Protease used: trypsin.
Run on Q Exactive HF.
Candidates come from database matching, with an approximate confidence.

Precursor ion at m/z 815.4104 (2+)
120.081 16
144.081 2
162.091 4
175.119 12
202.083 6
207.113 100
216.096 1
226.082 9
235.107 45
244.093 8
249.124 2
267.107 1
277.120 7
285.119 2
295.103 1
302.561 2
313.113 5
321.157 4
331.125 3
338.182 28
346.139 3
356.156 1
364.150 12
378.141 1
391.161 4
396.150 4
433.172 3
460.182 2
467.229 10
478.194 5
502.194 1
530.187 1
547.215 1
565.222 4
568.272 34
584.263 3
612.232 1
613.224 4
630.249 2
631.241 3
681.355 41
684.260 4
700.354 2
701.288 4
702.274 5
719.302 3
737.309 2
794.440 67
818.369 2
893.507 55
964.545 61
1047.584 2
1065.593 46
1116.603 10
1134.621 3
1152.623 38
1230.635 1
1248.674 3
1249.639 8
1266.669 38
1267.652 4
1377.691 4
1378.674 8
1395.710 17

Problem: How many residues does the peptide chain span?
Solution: It contains 14 residues.

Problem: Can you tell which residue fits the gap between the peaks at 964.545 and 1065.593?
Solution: That is a gap of 101.048, so it matches threonine (T) (residue mass 101.048).

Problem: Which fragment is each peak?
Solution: 175.119 is y1+ +R, 338.182 is y2+ +Y, 467.229 is y3+ +E, 568.272 is y4+ +T, 681.355 is y5+ +L, 794.440 is y6+ +L, 893.507 is y7+ +V, 964.545 is y8+ +A, 1065.593 is y9+ +T, 1152.623 is y10+ +S, 1266.669 is y11+ +N, 1395.710 is y12+ +E, 235.107 is b2+ +SF, 364.150 is b3+ +E, 478.194 is b4+ +N, 565.222 is b5+ +S, 737.309 is b7+ +TA, 321.157 is y2-NH3+, 1047.584 is y9-H2O+, 1134.621 is y10-H2O+, 1249.639 is y11-NH3+, 1377.691 is y12-H2O+, 1378.674 is y12-NH3+, 346.139 is b3-H2O+, 460.182 is b4-H2O+, 547.215 is b5-H2O+, 719.302 is b7-H2O+, 818.369 is b8-H2O+, 207.113 is a2+, 202.083 is int NS, 216.096 is int EN-CO, 226.082 is int EN-H2O, 244.093 is int EN, 249.124 is int FE-CO, 277.120 is int FE, 313.113 is int ENS-H2O, 331.125 is int ENS, 391.161 is int FEN, 120.081 is imm(F)

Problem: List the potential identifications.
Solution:
#1 SFENSTAVLLTEYR	0.99

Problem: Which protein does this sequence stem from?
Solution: 50S ribosomal protein L10 (rplJ, A0ACD4B453, Microbacterium maritypicum), residues 14 to 27.

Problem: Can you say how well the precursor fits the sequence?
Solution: The error is +1.0 ppm relative to the theoretical m/z of 815.4096.